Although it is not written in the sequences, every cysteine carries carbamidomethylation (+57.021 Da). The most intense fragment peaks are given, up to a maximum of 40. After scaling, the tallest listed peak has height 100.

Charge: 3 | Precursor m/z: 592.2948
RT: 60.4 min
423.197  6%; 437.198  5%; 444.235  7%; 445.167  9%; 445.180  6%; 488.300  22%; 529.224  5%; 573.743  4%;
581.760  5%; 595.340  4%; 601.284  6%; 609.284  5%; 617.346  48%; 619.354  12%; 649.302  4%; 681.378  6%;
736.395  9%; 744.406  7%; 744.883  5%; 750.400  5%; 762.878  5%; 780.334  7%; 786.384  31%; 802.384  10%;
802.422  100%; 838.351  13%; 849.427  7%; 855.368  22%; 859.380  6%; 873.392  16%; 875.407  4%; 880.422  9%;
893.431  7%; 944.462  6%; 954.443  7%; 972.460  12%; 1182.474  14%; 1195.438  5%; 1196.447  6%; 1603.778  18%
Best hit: GNDELKDTVWEEVLK, probability 0.90
Modified residues: none
Monoisotopic mass: 1773.8785 Da
Mass error: -9.0 ppm
Explained intensity: 54%
Bonds covered: 6 of 14
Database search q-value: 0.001
Order taken from the database: G1-N2, D3-L5, K6-T8, E12-K15
Peak assignments:
423.197  6% = ?; 437.198  5% = b8 2+; 444.235  7% = ?; 445.167  9% = int WEE; 445.180  6% = ?; 488.300  22% = y4; 529.224  5% = b5; 573.743  4% = ?;
581.760  5% = ?; 595.340  4% = ?; 601.284  6% = ?; 609.284  5% = ?; 617.346  48% = y5; 619.354  12% = ?; 649.302  4% = ?; 681.378  6% = ?;
736.395  9% = y12-NH3 2+; 744.406  7% = ?; 744.883  5% = ?; 750.400  5% = ?; 762.878  5% = ?; 780.334  7% = ?; 786.384  31% = ?; 802.384  10% = ?;
802.422  100% = y13 2+; 838.351  13% = ?; 849.427  7% = ?; 855.368  22% = b8-H2O; 859.380  6% = ?; 873.392  16% = b8; 875.407  4% = ?; 880.422  9% = ?;
893.431  7% = ?; 944.462  6% = a9; 954.443  7% = b9-H2O; 972.460  12% = b9; 1182.474  14% = ?; 1195.438  5% = ?; 1196.447  6% = ?; 1603.778  18% = ?

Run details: Protein cleavage by trypsin.